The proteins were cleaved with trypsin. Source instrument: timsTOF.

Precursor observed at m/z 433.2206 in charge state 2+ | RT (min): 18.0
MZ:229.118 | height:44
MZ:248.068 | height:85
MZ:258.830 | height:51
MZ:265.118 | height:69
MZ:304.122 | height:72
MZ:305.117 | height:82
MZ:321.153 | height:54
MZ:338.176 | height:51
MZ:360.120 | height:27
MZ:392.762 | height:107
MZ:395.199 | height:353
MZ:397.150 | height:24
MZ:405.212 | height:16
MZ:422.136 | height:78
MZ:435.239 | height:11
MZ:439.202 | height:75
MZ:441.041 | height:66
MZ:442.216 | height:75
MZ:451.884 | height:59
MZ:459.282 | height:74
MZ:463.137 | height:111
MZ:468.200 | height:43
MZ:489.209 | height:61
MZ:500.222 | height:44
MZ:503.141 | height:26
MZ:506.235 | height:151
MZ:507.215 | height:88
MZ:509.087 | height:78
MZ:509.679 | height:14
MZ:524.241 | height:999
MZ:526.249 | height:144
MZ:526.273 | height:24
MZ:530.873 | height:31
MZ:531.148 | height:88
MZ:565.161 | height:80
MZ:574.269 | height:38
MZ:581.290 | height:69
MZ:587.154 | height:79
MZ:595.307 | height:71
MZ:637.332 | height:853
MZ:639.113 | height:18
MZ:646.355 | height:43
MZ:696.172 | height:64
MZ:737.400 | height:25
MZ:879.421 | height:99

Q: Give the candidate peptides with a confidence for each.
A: EVIEGYR
Confidence: very high, 98%

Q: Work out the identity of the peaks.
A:
| m/z | ion |
|---|---|
| 338.176 | y2 |
| 395.199 | y3 |
| 524.241 | y4 |
| 637.332 | y5 |
| 229.118 | b2 |
| 321.153 | y2-NH3 |
| 506.235 | y4-H2O |
| 507.215 | y4-NH3 |